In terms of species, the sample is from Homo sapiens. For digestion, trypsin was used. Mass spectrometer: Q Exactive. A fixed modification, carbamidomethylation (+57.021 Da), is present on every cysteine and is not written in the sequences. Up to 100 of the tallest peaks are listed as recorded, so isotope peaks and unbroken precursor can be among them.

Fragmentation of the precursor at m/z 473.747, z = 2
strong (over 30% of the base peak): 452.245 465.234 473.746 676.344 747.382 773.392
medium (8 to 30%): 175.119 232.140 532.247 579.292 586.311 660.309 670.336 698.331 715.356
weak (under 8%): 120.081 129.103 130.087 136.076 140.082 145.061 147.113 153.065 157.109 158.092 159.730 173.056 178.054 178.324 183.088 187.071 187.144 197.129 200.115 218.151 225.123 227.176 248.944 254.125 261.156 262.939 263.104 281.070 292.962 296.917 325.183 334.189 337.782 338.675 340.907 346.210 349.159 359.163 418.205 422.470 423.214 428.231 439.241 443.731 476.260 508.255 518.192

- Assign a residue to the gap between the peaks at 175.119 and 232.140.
  The match is glycine (G): gap 57.021, residue mass 57.021.

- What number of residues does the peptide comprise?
  8 residues long.

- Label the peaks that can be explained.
  imm. F (120.081); y1-H2O (157.109); y1-NH3 (158.092); y1 (175.119); int EG (187.071); b1 (200.115); y2 (232.140); b2-NH3 (254.125); y6^2 (338.675); b4 (439.241); precursor-NH3^2 (465.234); precursor^2 (473.746); y4 (508.255); y5 (579.292); b5 (586.311); y6 (676.344); b6-NH3 (698.331); b6 (715.356); y7 (747.382)

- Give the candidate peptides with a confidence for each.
  (+43.01)-RAPAFEGR
Match probability: 85%
Could also be: other (prob. 15%)

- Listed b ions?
  b1, b4, b5 and b6.